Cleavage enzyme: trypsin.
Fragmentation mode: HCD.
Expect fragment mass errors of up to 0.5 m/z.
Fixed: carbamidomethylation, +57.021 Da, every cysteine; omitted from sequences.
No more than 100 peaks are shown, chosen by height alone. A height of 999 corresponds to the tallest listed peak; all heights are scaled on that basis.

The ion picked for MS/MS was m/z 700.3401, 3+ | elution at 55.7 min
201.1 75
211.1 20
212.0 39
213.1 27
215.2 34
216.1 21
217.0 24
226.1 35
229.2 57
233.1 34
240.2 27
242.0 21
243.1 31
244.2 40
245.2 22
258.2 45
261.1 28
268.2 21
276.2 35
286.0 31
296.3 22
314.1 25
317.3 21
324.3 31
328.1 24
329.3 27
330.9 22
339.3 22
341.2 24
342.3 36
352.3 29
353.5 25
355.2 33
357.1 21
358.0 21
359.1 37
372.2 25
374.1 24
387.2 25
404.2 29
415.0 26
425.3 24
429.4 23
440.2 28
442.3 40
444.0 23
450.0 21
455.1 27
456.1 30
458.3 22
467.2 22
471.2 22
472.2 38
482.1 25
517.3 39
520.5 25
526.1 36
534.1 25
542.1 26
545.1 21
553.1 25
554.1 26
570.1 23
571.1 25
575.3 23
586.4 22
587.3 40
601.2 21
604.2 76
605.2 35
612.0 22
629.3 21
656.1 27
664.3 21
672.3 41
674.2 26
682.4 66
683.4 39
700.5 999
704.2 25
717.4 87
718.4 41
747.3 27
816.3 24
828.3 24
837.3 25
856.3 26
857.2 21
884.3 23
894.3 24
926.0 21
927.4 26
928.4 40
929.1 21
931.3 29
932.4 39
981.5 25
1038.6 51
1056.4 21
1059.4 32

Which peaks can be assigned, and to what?
y2 = 276.2, y3-NH3 = 387.2, y3 = 404.2, y4 = 517.3, y10 2+ = 587.3, y5 = 604.2, y5 isotope = 605.2, y6 = 717.4, y6 isotope = 718.4, y7 = 816.3

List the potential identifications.
MGYPSFNEELDVLSLQEK
Probability correct: 99%

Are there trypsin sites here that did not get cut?
No.